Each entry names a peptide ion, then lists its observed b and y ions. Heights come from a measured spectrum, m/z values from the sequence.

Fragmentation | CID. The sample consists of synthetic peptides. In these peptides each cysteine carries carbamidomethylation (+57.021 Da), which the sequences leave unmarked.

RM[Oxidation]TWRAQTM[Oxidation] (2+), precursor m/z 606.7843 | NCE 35
1056.460	0.173 = y8
1047.515	0.161 = b8
909.425	0.145 = y7
808.377	0.211 = y6
747.372	0.119 = b5
622.298	0.028 = y5
591.271	0.219 = b4
528.734	0.070 = y8²⁺
524.261	1.000 = b8²⁺
473.737	0.170 = b7²⁺
466.197	0.160 = y4
455.216	0.007 = y7²⁺
409.708	0.052 = b6²⁺
405.191	0.097 = b3
395.159	0.102 = y3
374.190	0.088 = b5²⁺
304.144	0.026 = b2
296.139	0.032 = b4²⁺
267.101	0.229 = y2

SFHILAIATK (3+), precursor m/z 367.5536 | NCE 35
853.493	0.003 = b8
782.456	0.022 = b7
729.487	0.001 = y7
669.372	0.426 = b6
616.403	0.014 = y6
598.335	0.113 = b5
507.311	0.134 = y9²⁺
503.319	0.445 = y5
485.251	0.137 = b4
477.774	0.014 = b9²⁺
433.777	0.203 = y8²⁺
432.282	0.453 = y4
427.250	0.029 = b8²⁺
391.732	0.160 = b7²⁺
372.167	0.014 = b3
335.190	0.227 = b6²⁺
319.198	1.000 = y3
308.705	0.032 = y6²⁺
299.671	0.268 = b5²⁺
252.163	0.110 = y5²⁺
248.160	0.105 = y2
243.129	0.018 = b4²⁺
235.108	0.022 = b2
216.644	0.340 = y4²⁺
160.102	0.034 = y3²⁺
147.113	0.037 = y1

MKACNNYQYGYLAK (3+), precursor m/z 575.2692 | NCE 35
1464.658	0.001 = y12
1393.620	0.001 = y11
1393.566	0.001 = b11
1233.590	0.001 = y10
1230.503	0.002 = b10
1173.482	0.001 = b9
1119.547	0.002 = y9
1010.418	0.048 = b8
1005.504	0.046 = y8
882.360	0.119 = b7
842.441	0.512 = y7
796.880	0.088 = y13²⁺
789.347	0.061 = b13²⁺
753.829	0.081 = b12²⁺
732.832	0.141 = y12²⁺
719.296	0.091 = b6
714.382	1.000 = y6
697.314	0.056 = y11²⁺
697.287	0.056 = b11²⁺
617.299	0.057 = y10²⁺
615.755	0.027 = b10²⁺
605.253	0.033 = b5
587.244	0.093 = b9²⁺
560.277	0.044 = y9²⁺
551.319	0.446 = y5
505.713	0.298 = b8²⁺
503.256	0.133 = y8²⁺
494.297	0.079 = y4
491.210	0.076 = b4
441.683	0.316 = b7²⁺
421.724	0.075 = y7²⁺
360.152	0.048 = b6²⁺
357.695	0.103 = y6²⁺
331.234	0.047 = y3
331.180	0.047 = b3
303.130	0.003 = b5²⁺
276.163	0.004 = y5²⁺
260.143	0.057 = b2
247.652	0.008 = y4²⁺
246.109	0.006 = b4²⁺
218.150	0.029 = y2
166.121	0.002 = y3²⁺
166.094	0.002 = b3²⁺

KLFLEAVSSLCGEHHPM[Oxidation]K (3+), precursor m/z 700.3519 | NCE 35
1468.667	0.031 = y13
1434.730	0.022 = b13
1305.687	0.029 = b12
1298.562	0.047 = y11
1248.666	0.008 = b11
1211.530	0.012 = y10
1124.498	0.121 = y9
1088.635	0.053 = b10
1011.414	0.097 = y8
985.977	0.559 = y17²⁺
976.971	0.405 = b17²⁺
975.551	0.150 = b9
929.435	1.000 = y16²⁺
888.519	0.199 = b8
855.901	0.589 = y15²⁺
854.927	0.395 = b15²⁺
851.383	0.200 = y7
801.487	0.097 = b7
786.398	0.282 = b14²⁺
734.837	0.129 = y13²⁺
717.869	0.060 = b13²⁺
665.319	0.389 = y5
653.347	0.117 = b12²⁺
649.784	0.110 = y11²⁺
631.381	0.118 = b5
606.268	0.113 = y10²⁺
562.752	0.204 = y9²⁺
528.260	0.170 = y4
506.210	0.128 = y8²⁺
502.339	0.130 = b4
488.279	0.071 = b9²⁺
444.763	0.013 = b8²⁺
426.195	0.036 = y7²⁺
401.247	0.052 = b7²⁺
391.201	0.205 = y3
389.255	0.076 = b3
351.713	0.077 = b6²⁺
333.163	0.110 = y5²⁺
294.148	0.059 = y2
242.186	0.094 = b2

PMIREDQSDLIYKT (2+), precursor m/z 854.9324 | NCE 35
1611.805	0.001 = y13
1589.799	0.002 = b13
1480.764	0.003 = y12
1461.704	0.445 = b12
1367.680	0.006 = y11
1298.641	1.000 = b11
1211.579	0.012 = y10
1185.557	0.321 = b10
1082.536	0.014 = y9
1072.473	0.467 = b9
967.509	0.109 = y8
957.446	0.059 = b8
870.414	0.063 = b7
839.451	0.015 = y7
806.406	0.011 = y13²⁺
795.403	0.175 = b13²⁺
752.419	0.016 = y6
742.355	0.308 = b6
740.886	0.022 = y12²⁺
731.356	0.136 = b12²⁺
684.344	0.003 = y11²⁺
649.824	0.138 = b11²⁺
637.392	0.156 = y5
627.328	0.041 = b5
606.293	0.001 = y10²⁺
593.282	0.327 = b10²⁺
536.740	0.348 = b9²⁺
524.308	0.028 = y4
498.286	0.038 = b4
484.258	0.003 = y8²⁺
479.227	0.011 = b8²⁺
435.711	0.012 = b7²⁺
411.224	0.101 = y3
342.185	0.013 = b3
248.160	0.016 = y2

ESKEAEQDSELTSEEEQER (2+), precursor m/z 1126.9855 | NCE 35
1949.809	0.019 = b17
1908.794	0.106 = y16
1821.751	0.049 = b16
1779.751	0.267 = y15
1708.714	0.220 = y14
1692.708	0.092 = b15
1579.672	0.273 = y13
1563.666	0.088 = b14
1451.613	0.399 = y12
1434.623	0.083 = b13
1347.591	0.112 = b12
1336.586	1.000 = y11
1249.554	0.181 = y10
1246.543	0.096 = b11
1133.459	0.022 = b10
1120.512	0.198 = y9
1062.464	0.366 = y18²⁺
1018.948	0.255 = y17²⁺
1007.428	0.662 = y8
1004.417	0.030 = b9
975.408	0.002 = b17²⁺
954.901	0.019 = y16²⁺
917.385	0.347 = b8
911.379	0.002 = b16²⁺
906.380	0.504 = y7
890.379	0.017 = y15²⁺
846.858	0.022 = b15²⁺
819.348	0.122 = y6
802.358	0.042 = b7
790.340	0.005 = y13²⁺
782.336	0.007 = b14²⁺
717.815	0.009 = b13²⁺
690.305	0.201 = y5
674.299	0.066 = b6
625.281	0.010 = y10²⁺
567.233	0.033 = b10²⁺
561.263	0.152 = y4
560.759	0.013 = y9²⁺
545.257	0.035 = b5
474.219	0.032 = b4
432.220	0.060 = y3
345.177	0.013 = b3